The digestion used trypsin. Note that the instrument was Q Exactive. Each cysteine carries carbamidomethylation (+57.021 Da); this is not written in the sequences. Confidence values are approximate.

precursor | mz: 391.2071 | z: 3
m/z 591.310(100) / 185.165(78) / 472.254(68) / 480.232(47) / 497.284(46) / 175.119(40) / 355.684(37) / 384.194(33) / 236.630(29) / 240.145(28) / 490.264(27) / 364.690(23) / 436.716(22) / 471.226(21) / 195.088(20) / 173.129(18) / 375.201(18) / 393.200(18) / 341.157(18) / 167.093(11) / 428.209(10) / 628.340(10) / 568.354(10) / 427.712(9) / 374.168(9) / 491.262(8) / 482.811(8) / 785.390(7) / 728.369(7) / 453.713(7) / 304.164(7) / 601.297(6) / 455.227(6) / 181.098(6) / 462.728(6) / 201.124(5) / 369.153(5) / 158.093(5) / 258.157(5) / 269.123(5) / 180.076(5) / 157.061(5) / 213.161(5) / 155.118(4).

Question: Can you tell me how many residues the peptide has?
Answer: It contains 11 residues.

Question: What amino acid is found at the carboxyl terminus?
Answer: R (arginine).

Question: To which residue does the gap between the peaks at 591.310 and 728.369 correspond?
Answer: The interval measures 137.059 and matches histidine (H), residue mass 137.059.

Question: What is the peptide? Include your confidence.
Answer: VISSGHTVSER, confident

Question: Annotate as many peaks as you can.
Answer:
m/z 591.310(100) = y5 / 185.165(78) = a2 / 472.254(68) = y4-H2O / 480.232(47) = y9++ / 497.284(46) = ? / 175.119(40) = y1 / 355.684(37) = y6-H2O++ / 384.194(33) = y7-H2O++ / 236.630(29) = y4-H2O++ / 240.145(28) = ? / 490.264(27) = y4 / 364.690(23) = y6++ / 436.716(22) = y8++ / 471.226(21) = y9-H2O++ / 195.088(20) = GH internal / 173.129(18) = IS-CO internal / 375.201(18) = ? / 393.200(18) = y7++ / 341.157(18) = ? / 167.093(11) = GH-CO internal / 428.209(10) = ? / 628.340(10) = ? / 568.354(10) = ? / 427.712(9) = y8-H2O++ / 374.168(9) = y3-NH3 / 491.262(8) = ? / 482.811(8) = ? / 785.390(7) = y7 / 728.369(7) = y6 / 453.713(7) = ? / 304.164(7) = y2 / 601.297(6) = ? / 455.227(6) = ? / 181.098(6) = ? / 462.728(6) = ? / 201.124(5) = IS internal / 369.153(5) = SSGH internal / 158.093(5) = y1-NH3 / 258.157(5) = ? / 269.123(5) = ? / 180.076(5) = ? / 157.061(5) = ? / 213.161(5) = b2 / 155.118(4) = ?.

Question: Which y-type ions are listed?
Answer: y1, y2, y4, y5, y6, y7, y8 and y9.

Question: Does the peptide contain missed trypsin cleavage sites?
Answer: No.

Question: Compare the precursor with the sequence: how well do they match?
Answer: From the calculated m/z, 391.2070, an error of +0.1 ppm follows.

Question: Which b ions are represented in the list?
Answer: b2.